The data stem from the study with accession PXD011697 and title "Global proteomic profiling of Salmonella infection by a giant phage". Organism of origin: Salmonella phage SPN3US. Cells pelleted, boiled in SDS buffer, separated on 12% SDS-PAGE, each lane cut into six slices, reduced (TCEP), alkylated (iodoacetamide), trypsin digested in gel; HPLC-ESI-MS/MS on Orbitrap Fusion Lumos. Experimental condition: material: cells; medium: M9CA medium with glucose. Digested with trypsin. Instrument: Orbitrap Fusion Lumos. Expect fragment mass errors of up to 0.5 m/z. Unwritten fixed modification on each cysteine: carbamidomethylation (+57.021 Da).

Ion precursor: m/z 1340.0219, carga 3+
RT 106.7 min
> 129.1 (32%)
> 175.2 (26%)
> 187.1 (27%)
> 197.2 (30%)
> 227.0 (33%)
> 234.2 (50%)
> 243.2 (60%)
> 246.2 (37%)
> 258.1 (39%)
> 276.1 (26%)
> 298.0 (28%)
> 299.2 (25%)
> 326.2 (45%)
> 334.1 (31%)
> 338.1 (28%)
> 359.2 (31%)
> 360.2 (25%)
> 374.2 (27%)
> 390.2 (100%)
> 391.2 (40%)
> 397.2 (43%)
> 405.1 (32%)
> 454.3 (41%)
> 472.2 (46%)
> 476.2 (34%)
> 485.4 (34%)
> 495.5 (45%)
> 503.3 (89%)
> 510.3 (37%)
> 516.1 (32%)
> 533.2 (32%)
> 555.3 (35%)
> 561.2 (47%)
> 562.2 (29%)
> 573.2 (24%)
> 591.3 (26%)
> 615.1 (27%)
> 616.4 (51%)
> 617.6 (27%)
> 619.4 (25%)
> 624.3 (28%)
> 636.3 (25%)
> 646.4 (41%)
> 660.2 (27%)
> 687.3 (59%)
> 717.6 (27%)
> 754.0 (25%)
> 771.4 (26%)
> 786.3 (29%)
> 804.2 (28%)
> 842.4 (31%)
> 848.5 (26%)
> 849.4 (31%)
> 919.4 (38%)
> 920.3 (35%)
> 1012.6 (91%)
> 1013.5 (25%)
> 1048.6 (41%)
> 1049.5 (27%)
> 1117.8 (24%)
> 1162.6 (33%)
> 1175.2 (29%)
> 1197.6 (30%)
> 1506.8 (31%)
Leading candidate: LTAGEM[Oxidation]QGGCFTISSIGGLGTTHFAPIVNAPEVAILGVSK isolated at M+1, moderate
Observed mass: 4017.044 Da (M+1 peak)
Assignments: 234.2 is y2, 390.2 is y4, 503.3 is y5, 616.4 is y6, 687.3 is y7, 1012.6 is y10, 1197.6 is y12, 1506.8 is y15, 754.0 is y15++, 1117.8 is y22++, 472.2 is b5, 619.4 is b6, 374.2 is b7++, 804.2 is b8, 129.1 is y1-H2O, 187.1 is a2, 258.1 is a3, 591.3 is a6, 786.3 is b8-H2O or y8, 1013.5 is y10 13C